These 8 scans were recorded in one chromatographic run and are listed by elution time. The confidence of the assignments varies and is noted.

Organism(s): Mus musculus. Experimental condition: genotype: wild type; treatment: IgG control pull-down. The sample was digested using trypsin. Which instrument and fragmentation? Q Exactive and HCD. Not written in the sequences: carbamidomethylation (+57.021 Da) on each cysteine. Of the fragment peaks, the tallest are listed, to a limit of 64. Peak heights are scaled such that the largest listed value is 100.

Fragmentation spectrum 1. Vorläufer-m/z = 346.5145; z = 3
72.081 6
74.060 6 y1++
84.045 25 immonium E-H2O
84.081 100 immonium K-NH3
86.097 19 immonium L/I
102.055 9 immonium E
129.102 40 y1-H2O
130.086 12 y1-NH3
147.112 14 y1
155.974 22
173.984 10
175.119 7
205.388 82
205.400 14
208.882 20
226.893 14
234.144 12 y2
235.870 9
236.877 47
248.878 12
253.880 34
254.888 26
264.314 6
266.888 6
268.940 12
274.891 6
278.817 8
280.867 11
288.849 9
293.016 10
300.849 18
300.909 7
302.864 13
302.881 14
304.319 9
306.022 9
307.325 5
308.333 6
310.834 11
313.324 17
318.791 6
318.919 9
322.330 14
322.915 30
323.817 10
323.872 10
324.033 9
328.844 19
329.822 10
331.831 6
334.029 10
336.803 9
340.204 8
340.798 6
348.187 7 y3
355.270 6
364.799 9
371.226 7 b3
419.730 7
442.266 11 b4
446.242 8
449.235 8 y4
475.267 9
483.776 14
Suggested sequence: KLEAM(ox)TNSK (90%)
Modifications: oxidation on M5
Theoretical neutral mass: 1036.5223 Da
Residues whose order the peaks leave open: K1-E3

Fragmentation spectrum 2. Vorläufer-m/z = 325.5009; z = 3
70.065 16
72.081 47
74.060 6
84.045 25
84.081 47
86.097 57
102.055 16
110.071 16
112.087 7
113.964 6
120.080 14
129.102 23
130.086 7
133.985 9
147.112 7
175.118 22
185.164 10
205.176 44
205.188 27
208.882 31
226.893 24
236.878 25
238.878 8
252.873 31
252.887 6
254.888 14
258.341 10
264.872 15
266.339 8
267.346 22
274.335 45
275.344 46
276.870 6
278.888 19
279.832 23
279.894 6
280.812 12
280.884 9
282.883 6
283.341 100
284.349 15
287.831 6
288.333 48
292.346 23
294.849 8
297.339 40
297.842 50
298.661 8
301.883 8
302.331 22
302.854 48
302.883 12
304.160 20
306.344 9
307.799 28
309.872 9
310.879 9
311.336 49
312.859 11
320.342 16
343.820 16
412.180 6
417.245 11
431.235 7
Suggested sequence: no reliable match

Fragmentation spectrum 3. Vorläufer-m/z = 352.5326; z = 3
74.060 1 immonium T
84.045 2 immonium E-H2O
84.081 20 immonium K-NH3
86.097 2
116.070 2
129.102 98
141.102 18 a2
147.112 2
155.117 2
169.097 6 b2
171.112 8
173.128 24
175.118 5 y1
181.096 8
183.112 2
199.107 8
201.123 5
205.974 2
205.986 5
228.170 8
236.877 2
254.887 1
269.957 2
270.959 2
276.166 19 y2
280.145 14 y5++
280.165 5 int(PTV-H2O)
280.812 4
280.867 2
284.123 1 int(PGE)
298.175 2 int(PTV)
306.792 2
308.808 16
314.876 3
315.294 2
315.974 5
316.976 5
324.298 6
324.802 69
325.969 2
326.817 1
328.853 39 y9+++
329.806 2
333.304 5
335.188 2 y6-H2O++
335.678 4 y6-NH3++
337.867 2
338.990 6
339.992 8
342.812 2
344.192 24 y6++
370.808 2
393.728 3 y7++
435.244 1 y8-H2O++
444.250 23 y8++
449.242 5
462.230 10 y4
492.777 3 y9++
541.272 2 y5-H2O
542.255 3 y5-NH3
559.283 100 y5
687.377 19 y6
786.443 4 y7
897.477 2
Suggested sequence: APTVKPGETR (99%)
Modifications: none
Theoretical neutral mass: 1054.5771 Da
Residues whose order the peaks leave open: G7-E8

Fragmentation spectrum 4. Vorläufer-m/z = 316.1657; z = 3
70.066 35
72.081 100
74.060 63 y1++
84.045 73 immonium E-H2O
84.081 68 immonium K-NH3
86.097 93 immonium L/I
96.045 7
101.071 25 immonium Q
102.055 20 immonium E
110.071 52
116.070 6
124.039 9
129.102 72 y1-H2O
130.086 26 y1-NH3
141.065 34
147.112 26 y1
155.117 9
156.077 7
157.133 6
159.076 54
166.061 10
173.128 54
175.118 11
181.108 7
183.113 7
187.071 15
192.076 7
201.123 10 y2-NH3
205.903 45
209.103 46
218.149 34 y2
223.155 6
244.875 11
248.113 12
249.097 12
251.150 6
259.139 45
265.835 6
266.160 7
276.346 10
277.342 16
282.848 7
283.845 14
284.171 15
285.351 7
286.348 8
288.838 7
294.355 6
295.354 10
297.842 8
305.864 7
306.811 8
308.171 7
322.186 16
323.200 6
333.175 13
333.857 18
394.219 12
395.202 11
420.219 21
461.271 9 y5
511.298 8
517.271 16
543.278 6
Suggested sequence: DQEIAATAK (50%)

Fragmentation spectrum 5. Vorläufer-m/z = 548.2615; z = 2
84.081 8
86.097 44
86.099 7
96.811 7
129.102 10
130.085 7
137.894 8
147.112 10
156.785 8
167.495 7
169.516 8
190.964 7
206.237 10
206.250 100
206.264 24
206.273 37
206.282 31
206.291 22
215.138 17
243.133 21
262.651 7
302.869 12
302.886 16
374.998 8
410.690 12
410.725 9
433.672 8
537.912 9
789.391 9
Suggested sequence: not identified

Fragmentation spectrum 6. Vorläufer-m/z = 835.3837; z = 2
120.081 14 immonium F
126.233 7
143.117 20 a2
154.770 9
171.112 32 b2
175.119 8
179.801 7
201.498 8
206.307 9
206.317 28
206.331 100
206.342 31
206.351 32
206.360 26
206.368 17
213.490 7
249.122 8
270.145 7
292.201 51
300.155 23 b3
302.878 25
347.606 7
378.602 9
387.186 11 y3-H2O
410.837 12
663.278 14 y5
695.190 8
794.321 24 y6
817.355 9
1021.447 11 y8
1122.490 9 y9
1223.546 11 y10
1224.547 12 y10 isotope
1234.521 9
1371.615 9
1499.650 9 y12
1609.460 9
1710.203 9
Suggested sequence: VAEFTTNLMEEEEK (99%)
Modifications: none
Theoretical neutral mass: 1668.7553 Da
Residues whose order the peaks leave open: V1-A2, N7-L8, E10-K14

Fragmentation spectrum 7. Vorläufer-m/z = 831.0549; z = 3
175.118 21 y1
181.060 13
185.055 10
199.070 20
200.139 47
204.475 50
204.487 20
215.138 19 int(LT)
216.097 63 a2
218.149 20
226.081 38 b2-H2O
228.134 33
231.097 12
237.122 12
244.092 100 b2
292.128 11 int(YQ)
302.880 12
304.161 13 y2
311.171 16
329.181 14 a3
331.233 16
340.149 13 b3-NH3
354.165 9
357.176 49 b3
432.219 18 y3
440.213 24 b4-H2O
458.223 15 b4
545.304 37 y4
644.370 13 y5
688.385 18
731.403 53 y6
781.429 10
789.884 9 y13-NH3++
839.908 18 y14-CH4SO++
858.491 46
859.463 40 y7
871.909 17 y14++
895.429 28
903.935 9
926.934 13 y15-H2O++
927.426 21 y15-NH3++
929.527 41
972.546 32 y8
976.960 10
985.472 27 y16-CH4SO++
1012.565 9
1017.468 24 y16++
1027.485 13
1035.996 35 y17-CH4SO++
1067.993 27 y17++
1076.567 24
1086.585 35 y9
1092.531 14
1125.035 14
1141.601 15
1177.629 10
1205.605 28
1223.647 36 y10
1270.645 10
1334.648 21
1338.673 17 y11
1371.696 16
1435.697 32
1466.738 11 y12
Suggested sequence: NELTYQM(ox)EQDHNLQSVLQER (99%)
Modifications: oxidation on M7
Theoretical neutral mass: 2490.1445 Da
Residues whose order the peaks leave open: N1-E2, Y5-Q6, M7-E8
Looks chimeric with: NLTEEM(ox)AGLDEIIAK/2 at m/z 831.91, with y2 (218.15); b2 (228.13); y3 (331.23); y6 (688.39); y8 (858.49); y9 (929.53); y10 (1076.57); y11 (1205.61); y12 (1334.65); y13 (1435.70)

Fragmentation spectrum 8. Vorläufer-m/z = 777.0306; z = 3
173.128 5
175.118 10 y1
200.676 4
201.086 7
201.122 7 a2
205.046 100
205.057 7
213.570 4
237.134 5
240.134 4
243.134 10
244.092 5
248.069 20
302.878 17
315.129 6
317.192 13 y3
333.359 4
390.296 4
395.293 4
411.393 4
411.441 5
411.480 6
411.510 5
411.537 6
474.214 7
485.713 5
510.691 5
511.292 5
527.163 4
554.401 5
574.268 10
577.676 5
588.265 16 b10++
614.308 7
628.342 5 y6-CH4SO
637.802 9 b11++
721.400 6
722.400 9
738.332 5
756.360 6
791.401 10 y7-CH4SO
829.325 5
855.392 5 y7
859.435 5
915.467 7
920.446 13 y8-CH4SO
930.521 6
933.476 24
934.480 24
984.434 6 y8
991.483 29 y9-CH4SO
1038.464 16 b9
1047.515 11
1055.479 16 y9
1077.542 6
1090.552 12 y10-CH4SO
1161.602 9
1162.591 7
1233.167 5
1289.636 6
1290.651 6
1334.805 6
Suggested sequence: LDNCHSTPLHVAEYM(ox)LDAAR (90%)
Modifications: oxidation on M15
Theoretical neutral mass: 2328.0627 Da
Residues whose order the peaks leave open: L1-L9, Y14-D17